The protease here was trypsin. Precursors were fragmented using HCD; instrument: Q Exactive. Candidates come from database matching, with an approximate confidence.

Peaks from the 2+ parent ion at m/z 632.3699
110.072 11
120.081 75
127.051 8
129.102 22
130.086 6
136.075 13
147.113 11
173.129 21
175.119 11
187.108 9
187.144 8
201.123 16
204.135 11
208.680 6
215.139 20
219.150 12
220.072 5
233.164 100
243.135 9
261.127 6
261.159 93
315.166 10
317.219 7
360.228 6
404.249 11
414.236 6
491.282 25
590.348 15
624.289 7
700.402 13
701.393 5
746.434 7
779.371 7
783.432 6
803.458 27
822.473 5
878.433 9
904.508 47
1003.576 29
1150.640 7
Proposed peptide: IFVTGGVVSSLGK - 0.99
PTMs: none
Formula: C58H98N14O17
Backbone bonds with an ion: 11 of 12
Specificity: one end was not made by the enzyme
Residues whose order the peaks leave open: G6-V7
What each peak is: {"147.113": "y1", "204.135": "y2", "317.219": "y3", "404.249": "y4", "491.282": "y5", "590.348": "y6", "746.434": "y8", "803.458": "y9", "904.508": "y10", "1003.576": "y11", "1150.640": "y12", "261.159": "b2", "360.228": "b3", "129.102": "y1-H2O", "130.086": "y1-NH3", "187.108": "y2-NH3", "233.164": "a2", "173.129": "int VT-CO", "201.123": "int VT", "315.166": "int VTGG", "120.081": "immonium F"}